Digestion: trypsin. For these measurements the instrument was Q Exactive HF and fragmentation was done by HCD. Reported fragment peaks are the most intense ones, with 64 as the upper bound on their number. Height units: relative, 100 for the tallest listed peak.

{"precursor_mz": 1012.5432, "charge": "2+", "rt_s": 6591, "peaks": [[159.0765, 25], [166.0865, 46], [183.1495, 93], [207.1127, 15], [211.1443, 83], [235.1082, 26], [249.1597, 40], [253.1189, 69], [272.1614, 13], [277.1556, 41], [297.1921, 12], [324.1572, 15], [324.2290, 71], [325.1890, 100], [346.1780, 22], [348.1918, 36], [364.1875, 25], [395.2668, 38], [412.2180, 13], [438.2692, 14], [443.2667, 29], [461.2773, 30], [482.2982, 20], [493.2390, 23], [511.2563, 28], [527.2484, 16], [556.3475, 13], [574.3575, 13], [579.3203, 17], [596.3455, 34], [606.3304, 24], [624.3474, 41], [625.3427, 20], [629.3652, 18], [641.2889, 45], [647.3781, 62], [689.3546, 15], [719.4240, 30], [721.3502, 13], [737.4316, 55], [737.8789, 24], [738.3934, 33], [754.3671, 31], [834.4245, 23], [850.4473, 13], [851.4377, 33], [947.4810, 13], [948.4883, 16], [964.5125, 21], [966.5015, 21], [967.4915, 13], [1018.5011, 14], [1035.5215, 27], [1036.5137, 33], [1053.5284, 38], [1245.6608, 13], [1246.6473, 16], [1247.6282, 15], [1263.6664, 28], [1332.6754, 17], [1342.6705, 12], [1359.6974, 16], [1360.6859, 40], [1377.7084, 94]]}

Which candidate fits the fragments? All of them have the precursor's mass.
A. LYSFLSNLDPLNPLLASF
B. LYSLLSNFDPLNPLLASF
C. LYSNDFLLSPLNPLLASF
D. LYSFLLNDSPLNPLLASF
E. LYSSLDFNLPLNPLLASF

Answer: D
b and y ions matched to peaks: 11 for A, 9 for B, 10 for C, 13 for D and 9 for E.

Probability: 0.99
Identified fragments:
166.0865 y(1)
253.1189 y(2)
324.1572 y(3)
647.3781 y(6)
277.1556 b(2)
364.1875 b(3)
511.2563 b(4)
624.3474 b(5)
737.4316 b(6)
966.5015 b(8)
1053.5284 b(9)
1263.6664 b(11)
1377.7084 b(12)
235.1082 y(2)-H2O
629.3652 y(6)-H2O
346.1780 b(3)-H2O
606.3304 b(5)-H2O
948.4883 b(8)-H2O
1035.5215 b(9)-H2O
1245.6608 b(11)-H2O
1246.6473 b(11)-NH3
1359.6974 b(12)-H2O
1360.6859 b(12)-NH3
249.1597 a(2)
596.3455 a(5)
159.0765 internal AS
183.1495 internal PL-CO
211.1443 internal PL
272.1614 internal LAS
324.2290 internal PLL
325.1890 internal PLN
348.1918 internal SFL
395.2668 internal PLLA
412.2180 internal SPLN
438.2692 internal LNPL
461.2773 internal SFLL
482.2982 internal PLLAS